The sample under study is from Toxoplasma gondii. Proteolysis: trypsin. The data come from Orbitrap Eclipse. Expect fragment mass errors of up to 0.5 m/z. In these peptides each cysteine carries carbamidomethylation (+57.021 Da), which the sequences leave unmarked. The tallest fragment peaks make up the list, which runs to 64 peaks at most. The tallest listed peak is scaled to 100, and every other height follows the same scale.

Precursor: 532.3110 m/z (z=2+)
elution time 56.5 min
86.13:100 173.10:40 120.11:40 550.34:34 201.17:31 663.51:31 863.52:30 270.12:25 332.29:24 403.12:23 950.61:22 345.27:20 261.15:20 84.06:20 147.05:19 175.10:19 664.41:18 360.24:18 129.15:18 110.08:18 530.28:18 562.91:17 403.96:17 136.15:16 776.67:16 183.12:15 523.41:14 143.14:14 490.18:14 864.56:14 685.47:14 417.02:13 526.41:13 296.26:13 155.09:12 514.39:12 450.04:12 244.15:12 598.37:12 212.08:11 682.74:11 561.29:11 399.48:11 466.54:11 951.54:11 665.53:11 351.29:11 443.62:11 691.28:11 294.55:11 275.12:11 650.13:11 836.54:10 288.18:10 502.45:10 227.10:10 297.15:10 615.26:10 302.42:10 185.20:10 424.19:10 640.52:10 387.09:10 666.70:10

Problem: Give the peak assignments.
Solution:
y1 +K: 147.05
y2 +N: 261.15
y5 +FAA: 550.34
y6 +L: 663.51
y8 +SL: 863.52
y9 +S: 950.61
b2 +LS: 201.17
b3 +S: 288.18
b5 +LL: 514.39
y1-H2O: 129.15
y2-NH3: 244.15
b2-H2O: 183.12
b3-H2O: 270.12
a2: 173.10
y3 or y6++: 332.29
prec-H2O++: 523.41
immonium F: 120.11
y8 isotope: 864.56
y9 isotope: 951.54

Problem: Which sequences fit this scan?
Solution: LSSLLFAANK (confidence 99%)